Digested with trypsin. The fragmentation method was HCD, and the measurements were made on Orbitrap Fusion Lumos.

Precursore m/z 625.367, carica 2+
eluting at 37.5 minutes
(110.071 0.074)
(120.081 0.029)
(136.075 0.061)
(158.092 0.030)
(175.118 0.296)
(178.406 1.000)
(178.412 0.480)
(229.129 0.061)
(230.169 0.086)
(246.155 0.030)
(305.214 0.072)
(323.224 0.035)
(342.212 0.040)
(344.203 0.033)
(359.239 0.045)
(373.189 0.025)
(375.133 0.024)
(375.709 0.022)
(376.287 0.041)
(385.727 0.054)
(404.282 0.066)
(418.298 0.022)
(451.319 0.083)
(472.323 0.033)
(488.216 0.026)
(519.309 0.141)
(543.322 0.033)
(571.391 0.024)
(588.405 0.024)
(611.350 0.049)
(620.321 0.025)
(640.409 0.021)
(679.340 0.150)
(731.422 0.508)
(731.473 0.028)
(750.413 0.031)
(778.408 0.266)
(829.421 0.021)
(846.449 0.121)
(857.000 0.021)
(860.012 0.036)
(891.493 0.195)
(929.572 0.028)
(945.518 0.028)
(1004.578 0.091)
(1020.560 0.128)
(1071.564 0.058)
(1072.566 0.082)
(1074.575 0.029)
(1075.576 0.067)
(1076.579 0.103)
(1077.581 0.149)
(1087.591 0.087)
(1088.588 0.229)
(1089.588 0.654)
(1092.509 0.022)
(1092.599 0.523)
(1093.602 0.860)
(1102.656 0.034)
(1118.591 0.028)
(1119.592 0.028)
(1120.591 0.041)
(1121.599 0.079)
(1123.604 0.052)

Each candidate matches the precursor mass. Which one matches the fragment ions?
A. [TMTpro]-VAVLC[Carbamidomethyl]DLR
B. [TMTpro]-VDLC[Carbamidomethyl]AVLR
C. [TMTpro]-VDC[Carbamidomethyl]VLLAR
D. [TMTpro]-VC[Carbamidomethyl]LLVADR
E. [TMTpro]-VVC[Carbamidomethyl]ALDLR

Selected: C, [TMTpro]-VDC[Carbamidomethyl]VLLAR. Looking at matched b and y ions, we get 3 for A, 5 for B, 13 for C, 3 for D and 3 for E.

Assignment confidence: 99%
Assignments: y1 (175.118), y2 (246.155), y3 (359.239), y4 (472.323), y5 (571.391), y6 (731.422), y7 (846.449), b1 (404.282), b2 (519.309), b3 (679.340), b4 (778.408), b5 (891.493), b6 (1004.578), y1-17 (158.092), y2-17 (229.129), y3-17 (342.212), y7-17 (829.421), a1 (376.287), a4 (750.413), int. C[Carbamidomethyl]VL (373.189), int. DC[Carbamidomethyl]V (375.133), int. DC[Carbamidomethyl]VL (488.216), tag ion (305.214)